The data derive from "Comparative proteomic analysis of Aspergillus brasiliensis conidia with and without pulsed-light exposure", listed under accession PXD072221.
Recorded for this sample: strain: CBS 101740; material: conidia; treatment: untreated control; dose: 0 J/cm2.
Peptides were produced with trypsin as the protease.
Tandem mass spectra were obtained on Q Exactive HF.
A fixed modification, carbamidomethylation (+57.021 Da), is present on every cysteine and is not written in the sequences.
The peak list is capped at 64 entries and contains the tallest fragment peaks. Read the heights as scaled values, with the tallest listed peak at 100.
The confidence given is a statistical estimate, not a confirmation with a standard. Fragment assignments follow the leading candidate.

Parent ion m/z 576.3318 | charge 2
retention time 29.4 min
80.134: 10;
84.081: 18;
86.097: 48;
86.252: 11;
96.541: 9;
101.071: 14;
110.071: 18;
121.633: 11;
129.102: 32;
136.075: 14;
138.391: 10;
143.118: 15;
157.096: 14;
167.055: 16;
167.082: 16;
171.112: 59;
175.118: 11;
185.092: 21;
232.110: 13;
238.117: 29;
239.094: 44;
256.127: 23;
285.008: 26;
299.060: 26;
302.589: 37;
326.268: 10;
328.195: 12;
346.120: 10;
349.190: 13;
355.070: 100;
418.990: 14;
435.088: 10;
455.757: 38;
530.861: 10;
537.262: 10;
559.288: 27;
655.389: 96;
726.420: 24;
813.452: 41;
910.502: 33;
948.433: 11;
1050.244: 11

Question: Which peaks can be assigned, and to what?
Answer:
mz,ion
175.12,y1 +R
655.39,y6
328.20,y6 2+
726.42,y7 +A
813.45,y8 +S
910.50,y9 +P
455.76,y9 2+
171.11,b2 +LG
143.12,a2
238.12,internal-APS-H2O
256.13,internal-APS
86.10,Imm-L/I
101.07,Imm-Q

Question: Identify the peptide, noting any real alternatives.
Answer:
1. LGAPSAPAQAIR	99%